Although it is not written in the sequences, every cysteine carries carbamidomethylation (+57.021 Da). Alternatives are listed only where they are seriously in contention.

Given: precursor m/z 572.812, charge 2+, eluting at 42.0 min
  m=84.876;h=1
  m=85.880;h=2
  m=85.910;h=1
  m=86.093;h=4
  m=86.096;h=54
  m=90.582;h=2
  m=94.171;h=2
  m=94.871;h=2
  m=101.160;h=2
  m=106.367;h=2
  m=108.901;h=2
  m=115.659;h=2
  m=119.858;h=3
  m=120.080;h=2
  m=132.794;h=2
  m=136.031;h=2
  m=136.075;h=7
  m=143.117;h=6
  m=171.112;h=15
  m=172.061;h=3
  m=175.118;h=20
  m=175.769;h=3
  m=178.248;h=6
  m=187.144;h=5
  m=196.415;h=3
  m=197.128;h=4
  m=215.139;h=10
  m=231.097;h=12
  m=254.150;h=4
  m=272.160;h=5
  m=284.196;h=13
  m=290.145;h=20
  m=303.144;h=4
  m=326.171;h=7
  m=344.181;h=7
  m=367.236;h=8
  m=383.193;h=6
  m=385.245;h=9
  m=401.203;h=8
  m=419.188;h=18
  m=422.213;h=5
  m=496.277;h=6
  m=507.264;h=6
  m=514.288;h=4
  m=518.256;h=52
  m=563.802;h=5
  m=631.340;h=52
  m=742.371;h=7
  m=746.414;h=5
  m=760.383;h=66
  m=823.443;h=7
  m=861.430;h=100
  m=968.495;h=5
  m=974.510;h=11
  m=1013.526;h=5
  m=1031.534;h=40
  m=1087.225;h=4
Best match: LGLTEIVEDR
Certainty: secure, 99%
Monoisotopic mass: 1143.6136 Da
Intensity explained: 87%
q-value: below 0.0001
Peak annotations: 86.096 immonium L/I, 143.117 a2, 171.112 b2, 175.118 y1, 187.144 int(LT-CO), 197.128 int(LT-H2O), 215.139 int(LT), 231.097 int(TE), 254.150 int(GLT-H2O), 272.160 int(GLT), 284.196 b3, 290.145 y2, 326.171 int(LTE-H2O), 344.181 int(LTE), 367.236 b4-H2O, 385.245 b4, 401.203 int(GLTE), 419.188 y3, 422.213 y7-H2O^2, 496.277 b5-H2O, 507.264 y9-H2O^2, 514.288 b5, 518.256 y4, 563.802 prec-H2O^2, 631.340 y5, 742.371 y6-H2O, 760.383 y6, 861.430 y7, 974.510 y8, 1013.526 y9-H2O, 1031.534 y9

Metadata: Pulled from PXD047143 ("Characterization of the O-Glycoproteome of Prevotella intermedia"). The sample derives from Prevotella intermedia ATCC 25611 = DSM 20706. The sample: strain: ATCC 25611. Cleavage enzyme: trypsin. Data were collected on Orbitrap Fusion Lumos.